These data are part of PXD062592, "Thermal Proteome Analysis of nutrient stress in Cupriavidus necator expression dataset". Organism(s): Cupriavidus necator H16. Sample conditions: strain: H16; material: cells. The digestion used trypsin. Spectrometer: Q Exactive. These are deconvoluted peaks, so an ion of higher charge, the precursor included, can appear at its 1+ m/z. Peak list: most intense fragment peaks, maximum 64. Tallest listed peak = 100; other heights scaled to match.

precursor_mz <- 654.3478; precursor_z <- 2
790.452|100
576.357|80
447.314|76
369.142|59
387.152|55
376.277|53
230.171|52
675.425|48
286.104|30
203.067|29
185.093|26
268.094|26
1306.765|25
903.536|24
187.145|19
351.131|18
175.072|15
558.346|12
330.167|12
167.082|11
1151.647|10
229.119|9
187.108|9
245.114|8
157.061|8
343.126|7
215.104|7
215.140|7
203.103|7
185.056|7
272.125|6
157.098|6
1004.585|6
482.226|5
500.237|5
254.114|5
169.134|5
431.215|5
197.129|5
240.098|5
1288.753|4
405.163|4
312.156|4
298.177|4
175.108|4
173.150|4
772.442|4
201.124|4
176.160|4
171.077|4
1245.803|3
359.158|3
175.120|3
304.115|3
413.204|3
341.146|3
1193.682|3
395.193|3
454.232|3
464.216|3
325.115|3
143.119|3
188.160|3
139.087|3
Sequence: DSTTIDVEAK[TMT6plex] [secure, 99%]
Modified residues: a TMT 6/10/11-plex tag on K10
Precursor error: -0.7 ppm
Explained intensity: 73%
Bonds covered: 8 of 9
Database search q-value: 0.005
Taxon: Cupriavidus necator
Marked peaks:
  376.28 y1
  447.31 y2
  576.36 y3
  675.43 y4
  790.45 y5
  903.54 y6
  1004.59 y7
  203.07 b2
  304.12 b3
  405.16 b4
  558.35 y3-H2O
  772.44 y5-H2O
  185.06 b2-H2O
  286.10 b3-H2O
  387.15 b4-H2O
  500.24 b5-H2O
  175.07 a2
  175.11 int TT-CO
  185.09 int TT-H2O
  187.11 int DV-CO
  187.15 int TI-CO
  197.13 int TI-H2O
  201.12 int ID-CO
  203.10 int TT
  215.10 int DV
  215.14 int TI
  229.12 int ID
  312.16 int TID-H2O
  330.17 int TID
  431.22 int TTID
  230.17 whole tag